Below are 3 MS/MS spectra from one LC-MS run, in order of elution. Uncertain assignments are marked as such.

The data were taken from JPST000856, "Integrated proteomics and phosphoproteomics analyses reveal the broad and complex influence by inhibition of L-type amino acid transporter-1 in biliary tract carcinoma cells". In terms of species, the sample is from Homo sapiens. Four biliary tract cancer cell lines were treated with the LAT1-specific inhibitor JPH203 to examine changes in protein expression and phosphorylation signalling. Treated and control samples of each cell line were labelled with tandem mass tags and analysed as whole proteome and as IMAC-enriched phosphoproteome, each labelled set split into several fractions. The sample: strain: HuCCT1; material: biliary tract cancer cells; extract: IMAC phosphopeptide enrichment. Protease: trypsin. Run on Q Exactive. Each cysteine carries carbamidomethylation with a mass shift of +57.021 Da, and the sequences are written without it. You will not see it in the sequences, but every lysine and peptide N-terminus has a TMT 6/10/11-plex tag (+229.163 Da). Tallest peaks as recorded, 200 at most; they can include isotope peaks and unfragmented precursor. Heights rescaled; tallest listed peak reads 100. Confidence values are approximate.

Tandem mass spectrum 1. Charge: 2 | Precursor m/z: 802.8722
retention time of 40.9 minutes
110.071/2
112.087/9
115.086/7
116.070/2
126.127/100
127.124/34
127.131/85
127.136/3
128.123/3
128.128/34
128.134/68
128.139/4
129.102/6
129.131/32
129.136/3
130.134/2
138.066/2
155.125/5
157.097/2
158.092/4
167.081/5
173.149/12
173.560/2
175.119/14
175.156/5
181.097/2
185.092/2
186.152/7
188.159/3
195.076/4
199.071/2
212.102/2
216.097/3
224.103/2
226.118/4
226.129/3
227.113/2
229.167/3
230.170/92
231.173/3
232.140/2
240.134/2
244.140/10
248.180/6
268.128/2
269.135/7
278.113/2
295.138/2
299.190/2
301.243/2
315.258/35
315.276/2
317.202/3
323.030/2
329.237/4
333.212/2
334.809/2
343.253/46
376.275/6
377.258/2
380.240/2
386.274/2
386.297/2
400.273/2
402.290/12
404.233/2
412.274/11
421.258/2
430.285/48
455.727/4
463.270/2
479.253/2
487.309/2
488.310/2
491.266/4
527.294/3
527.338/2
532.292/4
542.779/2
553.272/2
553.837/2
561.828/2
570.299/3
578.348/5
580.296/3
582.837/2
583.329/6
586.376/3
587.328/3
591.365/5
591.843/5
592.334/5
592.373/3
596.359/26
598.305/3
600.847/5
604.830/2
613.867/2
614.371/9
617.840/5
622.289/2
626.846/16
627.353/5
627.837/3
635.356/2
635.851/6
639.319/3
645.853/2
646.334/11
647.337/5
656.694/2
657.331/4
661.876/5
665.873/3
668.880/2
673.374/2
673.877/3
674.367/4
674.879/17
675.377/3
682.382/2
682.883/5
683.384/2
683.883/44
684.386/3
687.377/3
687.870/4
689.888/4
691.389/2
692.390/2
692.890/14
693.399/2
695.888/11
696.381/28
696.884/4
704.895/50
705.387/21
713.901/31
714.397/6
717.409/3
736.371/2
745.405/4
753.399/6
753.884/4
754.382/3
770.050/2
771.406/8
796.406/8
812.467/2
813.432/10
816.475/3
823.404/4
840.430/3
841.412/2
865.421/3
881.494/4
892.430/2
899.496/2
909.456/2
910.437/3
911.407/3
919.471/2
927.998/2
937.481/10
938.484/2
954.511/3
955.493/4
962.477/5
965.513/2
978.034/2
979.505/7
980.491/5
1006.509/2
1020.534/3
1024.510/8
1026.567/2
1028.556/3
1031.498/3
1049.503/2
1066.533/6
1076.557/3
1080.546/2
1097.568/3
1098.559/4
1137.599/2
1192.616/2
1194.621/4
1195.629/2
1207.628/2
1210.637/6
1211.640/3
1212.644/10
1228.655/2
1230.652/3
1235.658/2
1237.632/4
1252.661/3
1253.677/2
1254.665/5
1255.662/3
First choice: LSPS[Phospho]PTSQRS[Phospho]R (85%) or LSPSPTS[Phospho]QRS[Phospho]R (5%)
Monoisotopic mass: 1603.7323 Da | Protein: Prelamin-A/C (LMNA, P02545) | Measured neutral mass: 1603.730 Da
Fragment ions under the best match:
| m/z | ion |
|---|---|
| 112.09 | imm(R-NH3) |
| 126.13 | reporter ion |
| 127.12 | reporter ion |
| 127.13 | reporter ion |
| 127.14 | reporter ion |
| 128.12 | reporter ion |
| 128.13 | reporter ion |
| 128.13 | reporter ion |
| 128.14 | reporter ion |
| 129.13 | reporter ion |
| 129.14 | reporter ion |
| 130.13 | reporter ion |
| 158.09 | y1-NH3 |
| 175.12 | y1 |
| 230.17 | whole tag |
| 231.17 | whole tag M+1 |
| 244.14 | y2-H3PO4 |
| 315.26 | a1 |
| 343.25 | b1 |
| 402.29 | a2 |
| 412.27 | b2-H2O |
| 430.29 | b2 |
| 527.34 | b3 |
| 570.30 | internal PTSQR |
| 583.33 | b9-H3PO4^2 |
| 596.36 | b4-H3PO4 |
| 753.88 | prec-H3PO4^2 |
| 754.38 | prec-H3PO4^2 M+1 |
| 813.43 | y7-H3PO4 |
| 881.49 | b7-H3PO4 |
| 892.43 | b6 |
| 911.41 | y7 |

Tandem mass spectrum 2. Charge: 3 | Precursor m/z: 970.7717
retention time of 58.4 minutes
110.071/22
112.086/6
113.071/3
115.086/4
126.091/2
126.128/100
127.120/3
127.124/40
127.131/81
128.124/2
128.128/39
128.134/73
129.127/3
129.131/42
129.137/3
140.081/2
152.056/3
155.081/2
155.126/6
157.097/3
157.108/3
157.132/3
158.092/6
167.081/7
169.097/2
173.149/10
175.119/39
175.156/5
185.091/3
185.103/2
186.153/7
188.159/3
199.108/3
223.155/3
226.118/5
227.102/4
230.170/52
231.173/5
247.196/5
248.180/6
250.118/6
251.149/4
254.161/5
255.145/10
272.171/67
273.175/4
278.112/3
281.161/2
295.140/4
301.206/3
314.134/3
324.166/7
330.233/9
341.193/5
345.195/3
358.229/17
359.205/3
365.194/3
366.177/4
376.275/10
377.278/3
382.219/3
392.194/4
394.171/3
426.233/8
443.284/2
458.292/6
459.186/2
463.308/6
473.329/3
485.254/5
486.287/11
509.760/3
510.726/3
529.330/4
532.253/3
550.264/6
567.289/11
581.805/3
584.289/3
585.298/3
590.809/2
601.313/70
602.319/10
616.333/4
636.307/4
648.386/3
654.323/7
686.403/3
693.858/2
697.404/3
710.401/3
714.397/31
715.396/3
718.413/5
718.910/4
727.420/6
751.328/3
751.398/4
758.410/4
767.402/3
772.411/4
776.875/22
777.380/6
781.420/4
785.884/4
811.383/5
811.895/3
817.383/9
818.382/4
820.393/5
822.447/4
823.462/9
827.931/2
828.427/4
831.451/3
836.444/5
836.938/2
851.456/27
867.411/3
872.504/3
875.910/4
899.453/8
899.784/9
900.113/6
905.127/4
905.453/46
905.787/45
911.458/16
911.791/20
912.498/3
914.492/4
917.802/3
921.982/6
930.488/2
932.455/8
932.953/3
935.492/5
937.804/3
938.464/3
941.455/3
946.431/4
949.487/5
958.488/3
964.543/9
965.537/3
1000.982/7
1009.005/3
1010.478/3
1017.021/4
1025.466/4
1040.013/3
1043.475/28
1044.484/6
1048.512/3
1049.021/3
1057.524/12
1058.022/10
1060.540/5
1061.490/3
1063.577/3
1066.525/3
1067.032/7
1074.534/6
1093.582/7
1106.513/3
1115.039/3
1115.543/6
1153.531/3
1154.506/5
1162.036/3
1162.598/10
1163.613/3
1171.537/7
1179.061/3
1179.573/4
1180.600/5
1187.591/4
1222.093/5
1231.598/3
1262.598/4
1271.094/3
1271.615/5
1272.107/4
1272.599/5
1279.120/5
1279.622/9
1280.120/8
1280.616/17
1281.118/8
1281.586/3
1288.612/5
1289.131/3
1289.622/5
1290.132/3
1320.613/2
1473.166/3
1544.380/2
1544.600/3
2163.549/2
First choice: QQDLHLES[Phospho]PQRQPEYSPES[Phospho]PR (99%)
Monoisotopic mass: 2909.2949 Da | Protein: Coiled-coil domain-containing protein 86 (CCDC86, Q9H6F5) | Measured neutral mass: 2909.293 Da
Fragment ions:
| m/z | ion |
|---|---|
| 110.07 | imm(H) |
| 112.09 | imm(R-NH3) |
| 126.13 | reporter ion |
| 127.12 | reporter ion |
| 127.12 | reporter ion |
| 127.13 | reporter ion |
| 128.12 | reporter ion |
| 128.13 | reporter ion |
| 128.13 | reporter ion |
| 129.13 | reporter ion |
| 129.13 | reporter ion |
| 129.14 | reporter ion |
| 157.10 | internal SP-CO |
| 157.11 | y1-H2O |
| 158.09 | y1-NH3 |
| 167.08 | internal SP-H2O |
| 175.12 | y1 |
| 185.09 | internal SP |
| 199.11 | internal PE-CO |
| 223.16 | internal LH-CO |
| 226.12 | internal PQ |
| 227.10 | internal PE |
| 230.17 | whole tag |
| 231.17 | whole tag M+1 |
| 251.15 | internal LH |
| 254.16 | y2-H2O |
| 255.15 | y2-NH3 |
| 272.17 | y2 |
| 273.18 | y2 M+1 |
| 314.13 | internal SPE |
| 330.23 | a1 |
| 341.19 | y3-H3PO4 |
| 358.23 | b1 |
| 366.18 | internal DLH |
| 382.22 | internal PQR |
| 426.23 | b5^2 |
| 458.29 | a2 |
| 486.29 | b2 |
| 567.29 | y5-H3PO4 |
| 581.81 | b8-H3PO4^2 |
| 584.29 | b3-NH3 |
| 601.31 | b3 |
| 602.32 | b3 M+1 |
| 654.32 | y6-H3PO4 |
| 686.40 | a4 |
| 714.40 | b4 |
| 715.40 | b4 M+1 |
| 772.41 | b11-H3PO4^2 |
| 776.88 | y13-H3PO4^2 |
| 777.38 | y13-H3PO4^2 M+1 |
| 817.38 | y7-H3PO4 |
| 818.38 | y7-H3PO4 M+1 |
| 823.46 | a5 |
| 836.44 | b12-H3PO4^2 |
| 836.94 | b12-H3PO4^2 M+1 |
| 851.46 | b5 |
| 946.43 | y8-H3PO4 |
| 949.49 | b14-H3PO4^2 |
| 964.54 | b6 |
| 1043.48 | y9-H3PO4 |
| 1044.48 | y9-H3PO4 M+1 |
| 1074.53 | b16-H3PO4^2 |
| 1093.58 | b7 |
| 1106.51 | y18-H3PO4^2 |
| 1162.60 | b8-H3PO4 |
| 1171.54 | y10-H3PO4 |
| 1187.59 | b18-H3PO4^2 |
| 1271.09 | b19-H3PO4^2 |

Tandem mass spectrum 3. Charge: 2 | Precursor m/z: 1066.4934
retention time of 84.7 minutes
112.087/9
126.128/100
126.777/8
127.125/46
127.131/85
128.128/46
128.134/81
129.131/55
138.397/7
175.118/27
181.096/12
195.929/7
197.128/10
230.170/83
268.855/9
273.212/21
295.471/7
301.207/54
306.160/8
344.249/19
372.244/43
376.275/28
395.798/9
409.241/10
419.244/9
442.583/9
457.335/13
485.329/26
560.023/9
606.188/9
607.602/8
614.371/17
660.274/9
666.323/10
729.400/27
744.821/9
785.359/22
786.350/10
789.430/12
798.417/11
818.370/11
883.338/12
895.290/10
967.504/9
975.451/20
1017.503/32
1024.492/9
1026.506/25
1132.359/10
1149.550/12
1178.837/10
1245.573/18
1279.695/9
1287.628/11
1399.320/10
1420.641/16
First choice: AALEDS[Phospho]SGSSELQEIMR (55%) or AALEDSS[Phospho]GSSELQEIMR (40%)
Protein: Epidermal growth factor receptor kinase substrate 8 (EPS8, Q12929) | Measured neutral mass: 2130.972 Da
Fragment ions under the best match:
| m/z | ion |
|---|---|
| 112.09 | imm(R-NH3) |
| 126.13 | reporter ion |
| 127.13 | reporter ion |
| 127.13 | reporter ion |
| 128.13 | reporter ion |
| 128.13 | reporter ion |
| 129.13 | reporter ion |
| 175.12 | y1 |
| 230.17 | whole tag |
| 273.21 | a1 |
| 301.21 | b1 |
| 306.16 | y2 |
| 344.25 | a2 |
| 372.24 | b2 |
| 419.24 | y3 |
| 457.34 | a3 |
| 485.33 | b3 |
| 614.37 | b4 |
| 729.40 | b5 |
| 789.43 | y6 |
| 798.42 | b6-H3PO4 |
| 1017.50 | prec-H3PO4^2 |
| 1149.55 | y10 |
| 1245.57 | b11-H3PO4 |
| 1420.64 | y13-H3PO4 |